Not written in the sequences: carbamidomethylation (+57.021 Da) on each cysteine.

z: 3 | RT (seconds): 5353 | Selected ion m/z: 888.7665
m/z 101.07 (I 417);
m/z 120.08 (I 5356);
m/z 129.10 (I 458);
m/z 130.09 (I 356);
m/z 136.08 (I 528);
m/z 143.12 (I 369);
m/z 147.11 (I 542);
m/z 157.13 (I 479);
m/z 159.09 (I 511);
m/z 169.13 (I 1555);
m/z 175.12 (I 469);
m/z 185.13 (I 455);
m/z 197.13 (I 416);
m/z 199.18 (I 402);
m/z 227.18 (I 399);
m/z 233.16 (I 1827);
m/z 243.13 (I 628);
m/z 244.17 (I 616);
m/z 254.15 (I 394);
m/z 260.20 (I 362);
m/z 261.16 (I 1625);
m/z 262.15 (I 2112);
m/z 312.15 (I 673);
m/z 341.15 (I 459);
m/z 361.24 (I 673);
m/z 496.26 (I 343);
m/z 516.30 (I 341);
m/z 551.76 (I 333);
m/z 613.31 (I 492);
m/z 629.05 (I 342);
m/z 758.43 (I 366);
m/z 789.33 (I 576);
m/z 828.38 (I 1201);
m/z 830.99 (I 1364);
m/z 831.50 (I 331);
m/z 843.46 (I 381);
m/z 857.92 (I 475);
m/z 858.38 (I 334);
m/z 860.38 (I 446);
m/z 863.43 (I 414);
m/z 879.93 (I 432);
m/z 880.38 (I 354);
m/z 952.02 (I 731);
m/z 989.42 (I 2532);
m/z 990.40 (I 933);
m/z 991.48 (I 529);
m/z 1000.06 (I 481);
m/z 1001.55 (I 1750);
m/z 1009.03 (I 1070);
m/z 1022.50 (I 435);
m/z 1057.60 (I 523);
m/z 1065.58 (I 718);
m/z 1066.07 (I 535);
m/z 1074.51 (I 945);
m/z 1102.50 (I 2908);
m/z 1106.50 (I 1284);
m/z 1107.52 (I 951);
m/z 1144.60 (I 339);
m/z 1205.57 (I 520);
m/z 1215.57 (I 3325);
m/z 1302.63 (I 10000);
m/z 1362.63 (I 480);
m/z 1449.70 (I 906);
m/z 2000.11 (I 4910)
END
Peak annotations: y(1) +K at 147.11, y(2) +L at 260.20, y(3) +T at 361.24, y(7) at 863.43, y(8) +Q at 991.48, y(9) +D at 1106.50, y(10) +V at 1205.57, y(11) +P at 1302.63, y(12) +F at 1449.70, b(7) at 789.33, b(8) +A at 860.38, b(9) +E at 989.42, b(10) +I at 1102.50, b(10)²⁺ at 551.76, b(11) +L at 1215.57, b(12) +F at 1362.63, y(1)-H2O at 129.10, y(1)-NH3 at 130.09, y(19)-NH3²⁺ at 1107.52, b(15)-H2O²⁺ at 828.38, int(PV-CO) at 169.13, int(PV) at 197.13, int(LF-CO) at 233.16, int(EI) at 243.13, int(LF) at 261.16, int(PVD) at 312.15, immonium Q at 101.07, immonium F at 120.08
Top hit: TNFASHMAEILFPVDQDQMQTLK
Match probability: 0.99
Competing matches: none in contention
Modified residues: none | Cleavages seen: 13 of 22 | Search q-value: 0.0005 | Protein: AT15718p (Pykl5, Q8MR79) | Location: 632-654

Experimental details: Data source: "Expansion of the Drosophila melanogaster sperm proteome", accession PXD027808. Source species: Drosophila melanogaster. The sample: strain: w1118; material: sperm from seminal vesicles; time: 7 days old; medium: cornmeal medium. Enzyme: trypsin. Instrument used: Q Exactive.